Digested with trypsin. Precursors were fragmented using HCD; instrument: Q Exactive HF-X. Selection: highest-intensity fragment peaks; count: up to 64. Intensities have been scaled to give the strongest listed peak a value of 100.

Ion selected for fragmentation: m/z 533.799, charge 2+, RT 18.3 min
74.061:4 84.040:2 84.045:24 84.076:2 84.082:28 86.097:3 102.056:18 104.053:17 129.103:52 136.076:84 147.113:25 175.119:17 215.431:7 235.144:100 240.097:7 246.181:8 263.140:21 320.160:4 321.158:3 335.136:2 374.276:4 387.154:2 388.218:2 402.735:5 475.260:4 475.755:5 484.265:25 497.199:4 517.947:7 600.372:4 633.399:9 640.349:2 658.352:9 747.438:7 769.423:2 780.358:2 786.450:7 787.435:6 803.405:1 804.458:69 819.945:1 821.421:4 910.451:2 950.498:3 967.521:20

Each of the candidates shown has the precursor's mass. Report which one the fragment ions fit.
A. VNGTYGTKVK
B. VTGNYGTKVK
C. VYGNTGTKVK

Answer: C
Series b and y, matched ions: 6 for A, 6 for B and 12 for C.

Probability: 0.99
Marked peaks: 74.061 imm(T) | 84.082 imm(K-NH3) | 129.103 y1-H2O | 136.076 imm(Y) | 147.113 y1 | 235.144 a2 | 246.181 y2 | 263.140 b2 | 320.160 b3 | 335.136 YGN internal | 374.276 y3 | 388.218 TGTK internal | 402.735 y8^2 | 475.260 y9-H2O^2 | 475.755 y9-NH3^2 | 484.265 y9^2 | 633.399 y6 | 747.438 y7 | 786.450 y8-H2O | 787.435 y8-NH3 | 803.405 b8-H2O | 804.458 y8 | 821.421 b8 | 950.498 y9-NH3 | 967.521 y9